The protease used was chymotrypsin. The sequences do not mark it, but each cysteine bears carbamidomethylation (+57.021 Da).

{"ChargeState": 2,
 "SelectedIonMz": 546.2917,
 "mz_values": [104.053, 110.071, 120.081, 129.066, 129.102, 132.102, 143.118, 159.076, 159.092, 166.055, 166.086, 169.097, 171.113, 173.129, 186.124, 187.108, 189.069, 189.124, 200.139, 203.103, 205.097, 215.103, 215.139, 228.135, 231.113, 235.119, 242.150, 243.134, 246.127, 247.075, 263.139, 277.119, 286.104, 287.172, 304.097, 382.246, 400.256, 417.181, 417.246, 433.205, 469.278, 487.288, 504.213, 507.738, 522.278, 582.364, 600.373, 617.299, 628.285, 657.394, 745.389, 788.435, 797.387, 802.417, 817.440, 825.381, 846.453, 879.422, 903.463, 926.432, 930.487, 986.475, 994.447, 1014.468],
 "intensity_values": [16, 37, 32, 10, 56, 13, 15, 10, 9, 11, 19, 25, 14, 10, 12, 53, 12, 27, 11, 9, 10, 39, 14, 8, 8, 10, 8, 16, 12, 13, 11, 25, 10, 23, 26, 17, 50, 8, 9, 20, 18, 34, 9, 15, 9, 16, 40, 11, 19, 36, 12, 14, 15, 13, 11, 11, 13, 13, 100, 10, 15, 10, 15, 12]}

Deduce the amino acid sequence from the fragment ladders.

Precursor neutral mass is 1090.569 Da (m/z 546.2917, charge state 2+).

b ladder (N-terminus first), start = proton (1.007):
b2 159.076: +158.069 = a gap (could be A + S, or G + T, in either order)
b3 287.172: +128.096 = K
b4 400.256: +113.084 = L/I
b5 487.288: +87.032 = S
b6 600.373: +113.085 = L/I
b7 657.394: +57.021 = G
b8 788.435: +131.041 = M
b9 903.463: +115.028 = D
(MH+ - H2O) less the final b ion: 170.10 = a gap (could be A + V, or G + L/I, in either order)

That gives <gap 158.069>KLSLGMD<gap 170.10>; these steps do not settle the rest. Each L may be isoleucine.

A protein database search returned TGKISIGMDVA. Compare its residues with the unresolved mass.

Gap 158.069 -> TG (158.069)
Gap 170.10 -> VA (170.106)
The whole peptide comes to 1090.569 Da, against 1090.569 measured.

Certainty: 0.99
Interpreted peaks: 104.053 (immonium M) | 159.076 (b2) | 171.113 (y2-H2O) | 189.124 (y2) | 287.172 (b3) | 304.097 (internal-GMD) | 382.246 (b4-H2O) | 400.256 (b4) | 417.181 (y4-H2O) | 469.278 (b5-H2O) | 487.288 (b5) | 582.364 (b6-H2O) | 600.373 (b6) | 657.394 (b7) | 788.435 (b8) | 903.463 (b9)